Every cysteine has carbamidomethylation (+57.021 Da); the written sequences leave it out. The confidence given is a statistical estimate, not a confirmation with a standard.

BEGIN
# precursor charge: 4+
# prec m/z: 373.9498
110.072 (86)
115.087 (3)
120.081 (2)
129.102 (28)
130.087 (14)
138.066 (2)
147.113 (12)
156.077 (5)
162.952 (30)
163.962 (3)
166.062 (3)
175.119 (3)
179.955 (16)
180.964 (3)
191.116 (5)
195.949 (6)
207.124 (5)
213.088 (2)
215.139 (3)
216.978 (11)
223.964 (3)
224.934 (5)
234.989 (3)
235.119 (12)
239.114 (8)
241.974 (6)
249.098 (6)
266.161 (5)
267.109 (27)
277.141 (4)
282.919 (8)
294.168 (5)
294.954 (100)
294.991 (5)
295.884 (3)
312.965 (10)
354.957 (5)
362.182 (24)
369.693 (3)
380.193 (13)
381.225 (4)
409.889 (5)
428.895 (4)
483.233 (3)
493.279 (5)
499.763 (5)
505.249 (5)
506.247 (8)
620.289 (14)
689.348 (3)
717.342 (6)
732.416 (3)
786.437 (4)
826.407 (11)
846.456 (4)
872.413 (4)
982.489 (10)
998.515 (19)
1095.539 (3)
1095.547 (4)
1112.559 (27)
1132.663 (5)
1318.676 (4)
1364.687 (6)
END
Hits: {"HELIHRPDNPHK": "near certain, 99%"}
Modified residues: none; Elemental formula: C65H101N23O18; Theoretical neutral mass: 1491.7695 Da; Precursor error: +0.4 ppm; Explained intensity: 51%; Bond coverage: 7 of 11; Residues the ladder does not order: H1-E2, H5-R6, P7-D8, P10-H11
Assigned peaks: y_1 +K at 147.11 | y_3 +PH at 381.23 | y_3++ at 191.12 | b_2 +HE at 267.11 | b_3 +L at 380.19 | b_4 +I at 493.28 | b_6 +HR at 786.44 | b_8 +PD at 998.52 | b_8++ at 499.76 | b_9 +N at 1112.56 | y_1-H2O at 129.10 | y_1-NH3 at 130.09 | y_2-H2O at 266.16 | y_8-H2O at 982.49 | b_2-H2O at 249.10 | b_3-H2O at 362.18 | b_9-NH3 at 1095.54 | a_2 at 239.11 | p-NH3++++ at 369.69 | internal PH-CO at 207.12 | internal PD at 213.09 | internal PH at 235.12 | internal HR at 294.17 | internal RPDN at 483.23 | internal HRPD at 506.25 | Imm-H at 110.07

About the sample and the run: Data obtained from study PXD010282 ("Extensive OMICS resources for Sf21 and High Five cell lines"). Species in the dataset: Spodoptera frugiperda and Trichoplusia ni. Sample details: strain: Sf21; material: cells; extract: tryptic peptides, high pH reversed-phase prefractionated; method: MaxQuant Andromeda peak list, HCD FTMS. The sample was digested using trypsin. Charge deconvolution was applied to those fragments whose charge was readable.